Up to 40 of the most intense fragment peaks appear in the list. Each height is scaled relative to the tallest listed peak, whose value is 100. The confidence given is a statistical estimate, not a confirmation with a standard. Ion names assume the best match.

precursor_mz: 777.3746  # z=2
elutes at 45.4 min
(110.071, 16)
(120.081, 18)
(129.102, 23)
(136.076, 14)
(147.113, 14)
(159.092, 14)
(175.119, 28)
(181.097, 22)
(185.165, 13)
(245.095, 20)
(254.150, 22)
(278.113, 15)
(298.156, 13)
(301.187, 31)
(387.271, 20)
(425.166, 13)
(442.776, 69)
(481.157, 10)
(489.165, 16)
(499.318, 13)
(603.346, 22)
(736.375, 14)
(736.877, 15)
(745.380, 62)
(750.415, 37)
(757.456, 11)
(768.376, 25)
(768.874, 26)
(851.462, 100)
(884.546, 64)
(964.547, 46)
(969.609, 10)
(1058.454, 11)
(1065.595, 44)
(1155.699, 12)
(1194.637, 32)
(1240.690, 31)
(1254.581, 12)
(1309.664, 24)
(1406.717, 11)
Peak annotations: Imm-F (120.081), y1 (175.119), b2-64 (181.097), b2 (245.095), y3 (387.271), b4-64 (425.166), b4 (489.165), y5 (603.346), precursor-64^2 (745.380), y6 (750.415), precursor-18^2 (768.376), precursor-18^2 M+1 (768.874), y7 (851.462), y8 (964.547), y9 (1065.595), y10 (1194.637), y11 (1309.664), y12 (1406.717)
Candidate sequences:
1. M(ox)PDETITFTDLVR: 0.90
Calculated monoisotopic mass: 1552.7443 Da
Source protein: Glutamate--tRNA ligase (gltX, A0ABY3H375)
Protein's organism: Streptomyces albidoflavus
Residues the ladder does not order: T9-D10, L11-V12

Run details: The protease used was trypsin. Data were collected with HCD fragmentation on Orbitrap Exploris 480.